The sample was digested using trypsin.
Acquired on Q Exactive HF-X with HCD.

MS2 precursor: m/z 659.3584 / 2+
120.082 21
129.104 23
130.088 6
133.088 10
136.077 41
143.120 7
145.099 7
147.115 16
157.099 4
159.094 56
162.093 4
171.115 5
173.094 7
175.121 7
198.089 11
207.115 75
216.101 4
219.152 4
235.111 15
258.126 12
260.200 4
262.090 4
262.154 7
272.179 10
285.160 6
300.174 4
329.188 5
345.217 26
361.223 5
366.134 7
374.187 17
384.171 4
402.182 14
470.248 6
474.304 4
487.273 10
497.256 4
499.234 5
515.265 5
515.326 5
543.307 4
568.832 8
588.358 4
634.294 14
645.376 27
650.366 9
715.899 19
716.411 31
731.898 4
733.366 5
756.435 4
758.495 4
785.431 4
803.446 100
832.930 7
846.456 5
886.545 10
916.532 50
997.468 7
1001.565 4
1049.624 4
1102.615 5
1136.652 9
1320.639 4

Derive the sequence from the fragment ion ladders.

The precursor ion (m/z 659.3584, charge 2+) has a neutral mass of 1316.702 Da.

The y series goes from the C-terminus, and its starting value is water plus a proton (19.018):
y1 175.121: +156.103 = R
y2 262.154: +87.033 = S
y3 361.223: +99.069 = V
y4 474.304: +113.081 = L/I
y5 588.358: +114.054 = N
y6 645.376: +57.018 = G
y7 716.411: +71.035 = A
y8 803.446: +87.035 = S
y9 916.532: +113.086 = L/I
y10 1102.615: +186.083 = W
From the last y ion to the intact peptide (MH+): 215.09 = a mass that would fit N + T, or Q + S

Reading from the N-terminal end, the b series starts at a proton (1.007):
b? 216.101: +215.094 = a mass that would fit N + T, or Q + S
b? 402.182: +186.081 = W
b? 515.265: +113.083 = L/I

From these steps alone: (215.094 Da)WLSAGNLVSR. Read L as L or I.

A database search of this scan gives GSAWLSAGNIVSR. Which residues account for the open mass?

215.094 = GSA (calculated 215.091)
Peptide mass: 1316.684 Da (calculated).

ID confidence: 99%
Fragment ions: W immonium (159.09), y1 (175.12), b3-H2O (198.09), b3 (216.10), AW internal (258.13), y2 (262.15), WL-CO internal (272.18), GNI internal (285.16), WL internal (300.17), LSAG internal (329.19), y3 (361.22), a4 (374.19), b4-H2O (384.17), b4 (402.18), y4 (474.30), a5 (487.27), b5-H2O (497.26), b5 (515.27), y5 (588.36), y6 (645.38), y7 (716.41), y8-H2O (785.43), y8 (803.45), y9 (916.53), y10 (1102.62)